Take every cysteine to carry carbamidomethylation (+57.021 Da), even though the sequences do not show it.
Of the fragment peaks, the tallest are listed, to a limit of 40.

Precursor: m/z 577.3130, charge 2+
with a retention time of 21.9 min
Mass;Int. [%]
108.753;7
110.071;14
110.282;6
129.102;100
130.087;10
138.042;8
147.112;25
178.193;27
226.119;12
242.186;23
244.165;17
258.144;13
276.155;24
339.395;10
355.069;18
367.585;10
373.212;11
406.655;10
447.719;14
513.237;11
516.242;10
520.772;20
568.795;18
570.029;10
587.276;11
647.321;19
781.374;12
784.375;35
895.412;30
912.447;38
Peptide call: LKQHLEEEK
ID confidence: 0.99
Modified residues: none
Calculated mass: 1152.6139 Da
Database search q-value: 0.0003
Fragment annotation: 110.071: immonium H, 129.102: y1-H2O, 130.087: y1-NH3, 147.112: y1, 242.186: b2, 258.144: y2-H2O, 276.155: y2, 447.719: y7-H2O(2+), 520.772: y8(2+), 568.795: parent-NH3(2+), 647.321: y5, 784.375: y6, 895.412: y7-NH3, 912.447: y7

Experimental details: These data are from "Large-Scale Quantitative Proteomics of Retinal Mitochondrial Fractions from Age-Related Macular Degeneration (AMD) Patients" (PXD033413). Species of origin: Homo sapiens. RPE pellets freeze/thawed, differential centrifugation to organelle-enriched fraction; surfactant cocktail extraction, precipitation, on-pellet tryptic digestion; nano-LC (65 cm C18, 180 min) Orbitrap Fusion Lumos DDA, HCD, 240k MS1 (IonStar label-free). Digest: trypsin. MS instrument: Orbitrap Fusion Lumos.